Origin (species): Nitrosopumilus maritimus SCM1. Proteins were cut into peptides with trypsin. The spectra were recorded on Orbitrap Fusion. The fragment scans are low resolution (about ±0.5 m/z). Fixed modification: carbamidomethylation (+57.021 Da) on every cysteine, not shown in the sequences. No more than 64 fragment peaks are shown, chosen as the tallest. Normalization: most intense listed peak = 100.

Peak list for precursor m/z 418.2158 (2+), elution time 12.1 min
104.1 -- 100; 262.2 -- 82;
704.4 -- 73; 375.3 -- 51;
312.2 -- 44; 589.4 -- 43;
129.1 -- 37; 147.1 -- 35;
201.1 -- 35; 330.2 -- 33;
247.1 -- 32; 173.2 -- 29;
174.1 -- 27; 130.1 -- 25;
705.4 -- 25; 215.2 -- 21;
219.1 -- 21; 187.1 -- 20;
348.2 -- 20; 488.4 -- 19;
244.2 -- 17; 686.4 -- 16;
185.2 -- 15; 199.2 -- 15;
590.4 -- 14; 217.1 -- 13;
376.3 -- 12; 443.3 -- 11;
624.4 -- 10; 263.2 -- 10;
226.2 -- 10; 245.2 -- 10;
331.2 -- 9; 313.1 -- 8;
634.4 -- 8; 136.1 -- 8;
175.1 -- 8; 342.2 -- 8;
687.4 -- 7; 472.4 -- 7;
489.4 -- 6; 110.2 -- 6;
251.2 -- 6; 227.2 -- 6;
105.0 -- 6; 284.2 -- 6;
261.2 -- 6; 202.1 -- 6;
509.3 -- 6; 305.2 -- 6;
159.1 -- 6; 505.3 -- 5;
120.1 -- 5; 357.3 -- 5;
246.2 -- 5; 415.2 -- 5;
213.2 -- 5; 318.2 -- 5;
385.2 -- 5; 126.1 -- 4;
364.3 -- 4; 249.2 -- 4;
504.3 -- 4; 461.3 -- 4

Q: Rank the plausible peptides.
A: MDTLIDK
Confidence in the match: very high, 99%

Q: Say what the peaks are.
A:
ion	m/z
y1-H2O	129.1
y1	147.1
a2	219.1
y2-H2O	244.2
b2	247.1
y2	262.2
b3-H2O	330.2
b3	348.2
y3-H2O	357.3
y3	375.3
y3+i	376.3
b4-H2O	443.3
b4	461.3
y4	488.4
y4+i	489.4
y5	589.4
y5+i	590.4
y6-H2O	686.4
y6	704.4
y6+i	705.4

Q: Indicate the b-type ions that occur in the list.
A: b2, b3 and b4.

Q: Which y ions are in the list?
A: y1, y2, y3, y4, y5 and y6.

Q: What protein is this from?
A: Uncharacterized protein (Nmar_0373, A9A570), residues 146 to 152.